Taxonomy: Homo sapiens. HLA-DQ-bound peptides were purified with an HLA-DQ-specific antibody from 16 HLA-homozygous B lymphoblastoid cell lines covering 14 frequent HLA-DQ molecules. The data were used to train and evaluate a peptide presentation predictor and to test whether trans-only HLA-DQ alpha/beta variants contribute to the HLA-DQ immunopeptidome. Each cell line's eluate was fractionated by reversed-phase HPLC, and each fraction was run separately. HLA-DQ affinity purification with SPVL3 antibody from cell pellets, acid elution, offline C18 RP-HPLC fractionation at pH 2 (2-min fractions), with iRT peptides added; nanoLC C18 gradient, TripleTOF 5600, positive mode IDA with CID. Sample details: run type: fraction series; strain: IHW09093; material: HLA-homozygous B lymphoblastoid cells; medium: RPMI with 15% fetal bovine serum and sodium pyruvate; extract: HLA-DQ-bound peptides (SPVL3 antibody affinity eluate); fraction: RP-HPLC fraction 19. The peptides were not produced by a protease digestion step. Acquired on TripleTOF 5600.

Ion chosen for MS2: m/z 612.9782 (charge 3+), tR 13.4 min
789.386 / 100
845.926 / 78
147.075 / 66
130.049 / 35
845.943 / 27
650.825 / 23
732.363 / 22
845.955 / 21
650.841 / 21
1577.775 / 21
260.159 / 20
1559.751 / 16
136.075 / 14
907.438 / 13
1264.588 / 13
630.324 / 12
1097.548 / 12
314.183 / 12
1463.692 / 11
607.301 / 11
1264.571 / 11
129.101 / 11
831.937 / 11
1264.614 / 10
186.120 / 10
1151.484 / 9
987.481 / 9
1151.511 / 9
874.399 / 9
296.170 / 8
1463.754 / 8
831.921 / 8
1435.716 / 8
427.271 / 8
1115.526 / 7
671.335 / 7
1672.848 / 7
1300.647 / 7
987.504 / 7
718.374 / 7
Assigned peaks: 789.39 b14++, 845.93 b15++, 147.08 y1, 130.05 y1-NH3, 650.83 b12++, 732.36 b13++, 1577.78 b14, 260.16 y2, 1559.75 b14-H2O, 136.08 imm. Y, 1264.59 y11-NH3, 314.18 b3, 1463.69 b13, 607.30 precursor-NH3+++, 186.12 b2, 296.17 b3-H2O, 1435.72 a13, 427.27 b4, 671.34 b6, 1672.85 b15-H2O, 1300.65 b12
Match: GKQLEDGRTLSDYNIQ
ID confidence: 0.99
Molecular formula: C77H125N23O29 | Precursor error: +6.2 ppm | Intensity explained: 69% | Cleavages seen: 8 of 15 | Precursor neutral mass: 1835.913 Da